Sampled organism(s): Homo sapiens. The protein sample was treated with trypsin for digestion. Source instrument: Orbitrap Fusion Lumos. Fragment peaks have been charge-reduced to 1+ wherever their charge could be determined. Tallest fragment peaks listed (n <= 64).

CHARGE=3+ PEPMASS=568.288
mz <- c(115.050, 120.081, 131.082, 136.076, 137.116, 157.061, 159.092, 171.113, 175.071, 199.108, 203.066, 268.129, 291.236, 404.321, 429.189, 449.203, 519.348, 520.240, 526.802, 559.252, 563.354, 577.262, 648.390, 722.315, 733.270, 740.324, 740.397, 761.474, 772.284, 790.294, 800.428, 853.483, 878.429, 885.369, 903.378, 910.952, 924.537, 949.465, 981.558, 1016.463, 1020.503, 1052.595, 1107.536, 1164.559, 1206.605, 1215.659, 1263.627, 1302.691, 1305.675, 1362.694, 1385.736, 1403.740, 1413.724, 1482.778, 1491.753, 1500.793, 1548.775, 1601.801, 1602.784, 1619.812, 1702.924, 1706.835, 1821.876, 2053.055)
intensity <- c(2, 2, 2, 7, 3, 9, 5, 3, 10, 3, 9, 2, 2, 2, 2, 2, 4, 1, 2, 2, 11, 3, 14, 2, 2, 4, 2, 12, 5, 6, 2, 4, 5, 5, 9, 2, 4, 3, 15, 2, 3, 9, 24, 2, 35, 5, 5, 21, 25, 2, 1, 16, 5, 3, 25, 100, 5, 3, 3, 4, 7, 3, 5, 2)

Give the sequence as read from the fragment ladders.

For the precursor at m/z 568.288 in charge state 3+, the neutral mass is 1701.842 Da.

The y-ion series, read from the C-terminus, with a start of 19.018 (water plus a proton):
y(n) 291.236: +272.218 = a gap of unknown composition
y(n) 404.321: +113.085 = L/I
y(n) 519.348: +115.027 = D
y(n) 648.390: +129.042 = E
y(n) 761.474: +113.084 = L/I
y(n) 924.537: +163.063 = Y
y(n) 981.558: +57.021 = G
y(n) 1052.595: +71.037 = A
y(n) 1215.659: +163.064 = Y
y(n) 1302.691: +87.032 = S
y(n) 1403.740: +101.049 = T
y(n) 1500.793: +97.053 = P
Going from the last y ion to the whole peptide (MH+): 202.06 = a gap consistent with D + S

So far the sequence reads <gap 202.06>PTSYAGYLEDL<gap 272.218>, with masses in place of the unread parts. L is written for L/I.

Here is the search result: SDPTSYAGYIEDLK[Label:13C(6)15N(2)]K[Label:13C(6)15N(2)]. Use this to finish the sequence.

SD weighs 202.059, for the gap of 202.06.
K[Label:13C(6)15N(2)]K[Label:13C(6)15N(2)] weighs 272.218, for the gap of 272.218.
Its calculated mass is 1701.843 Da, and the precursor gives 1701.842.

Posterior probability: 99%
Fragment ions: 291.24: y2 | 404.32: y3 | 519.35: y4 | 648.39: y5 | 761.47: y6 | 924.54: y7 | 981.56: y8 | 1052.60: y9 | 526.80: y9++ | 1215.66: y10 | 1302.69: y11 | 1403.74: y12 | 1500.79: y13 | 203.07: b2 | 137.12: y1-H2O | 1385.74: y12-H2O | 1482.78: y13-H2O | 175.07: a2 | 171.11: int. PT-CO | 199.11: int. PT | 449.20: int. PTSY | 520.24: int. PTSYA | 577.26: int. PTSYAG | 136.08: Y immonium